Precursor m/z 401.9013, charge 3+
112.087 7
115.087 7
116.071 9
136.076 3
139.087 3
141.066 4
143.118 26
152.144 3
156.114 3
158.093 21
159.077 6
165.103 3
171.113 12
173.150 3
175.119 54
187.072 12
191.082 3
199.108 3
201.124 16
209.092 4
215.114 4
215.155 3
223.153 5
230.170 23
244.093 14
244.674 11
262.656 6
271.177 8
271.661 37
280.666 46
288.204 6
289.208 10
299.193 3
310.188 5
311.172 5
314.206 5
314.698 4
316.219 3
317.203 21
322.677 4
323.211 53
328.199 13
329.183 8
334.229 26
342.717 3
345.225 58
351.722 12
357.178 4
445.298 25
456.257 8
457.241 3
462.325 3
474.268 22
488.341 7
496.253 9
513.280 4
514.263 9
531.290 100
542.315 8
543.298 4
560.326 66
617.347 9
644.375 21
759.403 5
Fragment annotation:
- 531.290: y5
- 560.326: b3
- 345.225: y3
- 175.119: y1
- 280.666: b3^2+
- 271.661: b3-H2O^2+
- 143.118: int. LG-CO
- 445.298: b2
- 230.170: whole tag
- 474.268: y4
- 644.375: y6
- 158.093: y1-NH3
- 244.093: int. GEG
- 328.199: y3-NH3
- 171.113: int. LG
- 187.072: int. GE
- 514.263: y5-NH3
- 542.315: b3-H2O
- 271.177: y2-NH3
- 456.257: y4-H2O
- 112.087: imm(R-NH3)
- 288.204: y2
- 159.077: int. GE-CO
- 759.403: y7
- 223.153: b2^2+
- 513.280: y5-H2O
- 357.178: int. LGEG
- 543.298: b3-NH3
- 457.241: y4-NH3
Top hit: SK[+229.1629]DLGEGIR
Estimated confidence: very high, 99%
Modifications: a TMT 6/10/11-plex tag on K2 | Elemental formula: C48[13C]4H91N14[15N]O17 | Precursor error: -0.1 ppm | Share of listed intensity explained: 69% | Taxon: Drosophila melanogaster | Order not shown by the fragments: S1-K2

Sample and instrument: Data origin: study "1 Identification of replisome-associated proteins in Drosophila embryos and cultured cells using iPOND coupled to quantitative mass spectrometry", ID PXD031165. In terms of species, the sample is from Drosophila melanogaster. Conditions of this sample: extract: iPOND streptavidin pull-down of EdU-labelled nascent chromatin; multiplexed conditions: EdU pulse and thymidine chase replicates. Digestion was done with trypsin. Fragmentation used: HCD.